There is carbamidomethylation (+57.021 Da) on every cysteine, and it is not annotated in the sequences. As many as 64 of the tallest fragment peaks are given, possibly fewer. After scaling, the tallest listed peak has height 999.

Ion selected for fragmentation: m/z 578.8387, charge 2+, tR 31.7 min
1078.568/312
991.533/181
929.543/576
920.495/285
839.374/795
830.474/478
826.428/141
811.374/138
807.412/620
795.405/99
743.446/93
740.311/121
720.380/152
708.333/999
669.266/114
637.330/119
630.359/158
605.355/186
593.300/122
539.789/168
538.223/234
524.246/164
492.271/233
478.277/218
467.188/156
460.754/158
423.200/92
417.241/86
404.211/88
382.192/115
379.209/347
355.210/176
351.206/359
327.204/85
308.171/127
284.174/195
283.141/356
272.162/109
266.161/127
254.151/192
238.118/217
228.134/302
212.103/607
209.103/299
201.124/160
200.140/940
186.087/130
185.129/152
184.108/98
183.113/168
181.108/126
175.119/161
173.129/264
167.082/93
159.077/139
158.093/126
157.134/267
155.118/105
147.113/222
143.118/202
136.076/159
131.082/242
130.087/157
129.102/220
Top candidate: NIVSIVNIER
ID confidence: 99%
Modifications: none
Formula: C50H89N15O16
Calculated monoisotopic mass: 1155.6612 Da
Backbone bonds with an ion: 5 of 9
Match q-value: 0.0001
Measured neutral mass: 1155.663 Da
Order taken from the database: N1-I2, V6-E9
Labelled peaks: 158.093: y1-NH3 | 175.119: y1 | 200.140: a2 | 228.134: b2 | 327.204: b3 | 630.359: y5 | 743.446: y6 | 830.474: y7 | 929.543: y8

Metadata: Protein digestion was performed with trypsin. Tandem mass spectra were obtained by HCD.